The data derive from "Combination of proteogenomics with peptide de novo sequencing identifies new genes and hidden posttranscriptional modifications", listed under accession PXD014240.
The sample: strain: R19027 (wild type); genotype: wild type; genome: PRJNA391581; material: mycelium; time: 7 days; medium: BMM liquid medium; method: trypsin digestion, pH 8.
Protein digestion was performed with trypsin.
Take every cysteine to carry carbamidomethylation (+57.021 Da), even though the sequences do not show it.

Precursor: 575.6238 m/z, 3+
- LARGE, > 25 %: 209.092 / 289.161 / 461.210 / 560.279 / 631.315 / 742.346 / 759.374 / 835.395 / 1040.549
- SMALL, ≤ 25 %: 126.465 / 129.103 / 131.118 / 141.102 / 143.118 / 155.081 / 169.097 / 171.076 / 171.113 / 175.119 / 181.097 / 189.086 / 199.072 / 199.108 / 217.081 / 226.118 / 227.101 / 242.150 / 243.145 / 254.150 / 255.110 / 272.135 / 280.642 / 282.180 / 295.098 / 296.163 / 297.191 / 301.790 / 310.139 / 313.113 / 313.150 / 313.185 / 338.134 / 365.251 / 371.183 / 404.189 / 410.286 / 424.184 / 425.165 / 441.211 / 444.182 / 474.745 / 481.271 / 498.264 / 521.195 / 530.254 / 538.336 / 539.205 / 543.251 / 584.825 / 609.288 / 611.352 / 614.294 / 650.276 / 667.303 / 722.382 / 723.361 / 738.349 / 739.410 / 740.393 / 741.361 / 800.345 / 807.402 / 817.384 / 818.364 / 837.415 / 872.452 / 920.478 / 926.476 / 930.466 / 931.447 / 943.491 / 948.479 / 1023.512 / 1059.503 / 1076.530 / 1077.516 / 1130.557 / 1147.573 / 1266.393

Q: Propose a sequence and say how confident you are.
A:
* EPESNKPALQAVGDNR (prob. 0.99)

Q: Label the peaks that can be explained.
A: int PA-CO at 141.102, int AV-CO at 143.118, int PA at 169.097, int AV at 171.113, y1 at 175.119, int ES-CO at 189.086, int ES-H2O at 199.072, a2 at 199.108, b2-H2O at 209.092, int ES at 217.081, b2 at 227.101, int LQ at 242.150, int NK at 243.145, y2-NH3 at 272.135, y5++ at 280.642, int PAL at 282.180, y2 at 289.161, int KPA at 297.191, int ALQ at 313.185, b3-H2O at 338.134, y7-H2O++ at 371.183, y3 at 404.189, b4-H2O at 425.165, y4-NH3 at 444.182, y4 at 461.210, b9-H2O++ at 474.745, b5-H2O at 539.205, y5-NH3 at 543.251, y5 at 560.279, y11++ at 584.825, y6-NH3 at 614.294, y6 at 631.315, b6-H2O at 667.303, y7-H2O at 741.361, y7-NH3 at 742.346, y7 at 759.374, b8-H2O at 835.395, y8 at 872.452, y9-NH3 at 926.476, y9 at 943.491, b9-H2O at 948.479, y10-NH3 at 1023.512, y10 at 1040.549, b10-H2O at 1076.530, b10-NH3 at 1077.516, b11-H2O at 1147.573

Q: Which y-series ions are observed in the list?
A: y1, y2, y3, y4, y5, y6, y7, y8, y9, y10 and y11.